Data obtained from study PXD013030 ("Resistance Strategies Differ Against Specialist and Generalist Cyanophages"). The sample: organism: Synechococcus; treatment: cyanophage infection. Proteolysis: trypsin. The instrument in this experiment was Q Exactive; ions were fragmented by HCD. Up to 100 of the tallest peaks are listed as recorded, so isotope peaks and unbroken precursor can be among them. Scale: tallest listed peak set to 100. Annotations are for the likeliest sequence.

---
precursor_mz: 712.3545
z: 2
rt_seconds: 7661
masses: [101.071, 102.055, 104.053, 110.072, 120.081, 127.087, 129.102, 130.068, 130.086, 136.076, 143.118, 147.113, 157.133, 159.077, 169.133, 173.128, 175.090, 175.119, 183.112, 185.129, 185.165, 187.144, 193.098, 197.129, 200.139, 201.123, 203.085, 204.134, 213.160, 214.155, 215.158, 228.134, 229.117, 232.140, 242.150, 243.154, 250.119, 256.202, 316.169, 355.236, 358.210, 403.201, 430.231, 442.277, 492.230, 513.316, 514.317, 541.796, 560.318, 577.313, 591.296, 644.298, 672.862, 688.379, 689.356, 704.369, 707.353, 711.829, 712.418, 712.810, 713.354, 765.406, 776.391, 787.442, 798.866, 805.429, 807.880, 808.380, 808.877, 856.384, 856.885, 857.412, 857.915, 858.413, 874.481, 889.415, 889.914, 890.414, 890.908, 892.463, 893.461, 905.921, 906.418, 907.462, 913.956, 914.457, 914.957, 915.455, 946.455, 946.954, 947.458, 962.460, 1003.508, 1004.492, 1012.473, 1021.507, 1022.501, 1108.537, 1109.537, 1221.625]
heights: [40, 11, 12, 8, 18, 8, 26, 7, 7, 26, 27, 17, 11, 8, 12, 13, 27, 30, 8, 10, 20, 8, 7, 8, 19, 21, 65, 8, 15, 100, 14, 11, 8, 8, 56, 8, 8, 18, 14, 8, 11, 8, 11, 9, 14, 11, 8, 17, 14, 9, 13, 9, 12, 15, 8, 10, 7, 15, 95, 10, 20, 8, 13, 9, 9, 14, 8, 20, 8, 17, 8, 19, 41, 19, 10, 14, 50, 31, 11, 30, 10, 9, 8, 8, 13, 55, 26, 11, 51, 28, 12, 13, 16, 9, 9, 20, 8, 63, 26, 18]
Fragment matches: 147.113 y1; 492.230 y4; 591.296 y5; 805.429 y7; 892.463 y8; 1021.507 y9; 1108.537 y10; 1221.625 y11; 203.085 b2; 316.169 b3; 403.201 b4; 129.102 y1-18; 130.086 y1-17; 914.457 b9-18; 175.090 a2; 102.055 imm E; 104.053 imm M; 893.461 y8 13C; 915.455 b9-18 13C; 1109.537 y10 13C
Candidate peptides:
  MAISESTLVDTEK	0.99
Mods: none | Formula: C59H102N14O24S | Precursor error: +2.3 ppm | Matched intensity: 25% | Bonds covered: 8 of 12 | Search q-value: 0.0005 | Cleavage: one end was not made by the enzyme | Residues the ladder does not order: M1-A2, T7-L8, D10-E12